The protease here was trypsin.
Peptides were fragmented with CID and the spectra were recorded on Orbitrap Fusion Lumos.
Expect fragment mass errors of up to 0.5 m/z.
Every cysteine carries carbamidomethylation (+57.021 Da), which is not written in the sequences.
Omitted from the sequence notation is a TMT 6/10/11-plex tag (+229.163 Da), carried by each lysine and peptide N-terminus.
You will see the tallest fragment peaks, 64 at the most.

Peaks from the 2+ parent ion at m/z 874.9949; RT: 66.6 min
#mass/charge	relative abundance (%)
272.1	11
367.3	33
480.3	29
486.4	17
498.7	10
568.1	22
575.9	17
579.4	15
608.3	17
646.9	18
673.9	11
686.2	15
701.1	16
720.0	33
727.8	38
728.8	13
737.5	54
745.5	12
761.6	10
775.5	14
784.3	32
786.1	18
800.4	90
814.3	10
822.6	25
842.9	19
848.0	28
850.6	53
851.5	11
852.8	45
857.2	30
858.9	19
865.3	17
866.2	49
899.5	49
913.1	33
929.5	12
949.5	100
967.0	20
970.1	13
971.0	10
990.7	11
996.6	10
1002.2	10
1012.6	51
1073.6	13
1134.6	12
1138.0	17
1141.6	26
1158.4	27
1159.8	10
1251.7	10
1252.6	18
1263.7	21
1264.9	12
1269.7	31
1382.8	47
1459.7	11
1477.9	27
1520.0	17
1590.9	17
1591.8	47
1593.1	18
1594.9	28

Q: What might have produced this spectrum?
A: HLQELVGQETLPR - 99%

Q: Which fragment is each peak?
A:
272.1: y(2)
367.3: b(1) or y(3)-H2O
480.3: b(2)
486.4: y(4)
568.1: b(8)++
608.3: b(3)
737.5: b(4)
800.4: y(7)
822.6: a(5)
850.6: b(5)
851.5: b(5) isotope
866.2: precursor-H2O++
899.5: y(8)
949.5: b(6)
1012.6: y(9)
1134.6: b(8)
1141.6: y(10)
1251.7: y(11)-H2O
1263.7: b(9)
1269.7: y(11)
1382.8: y(12)
1477.9: b(11)

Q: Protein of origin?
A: Negative elongation factor B (NELFB, Q8WX92), residues 321 to 333.

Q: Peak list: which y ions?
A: y2, y4, y7, y8, y9, y10, y11 and y12.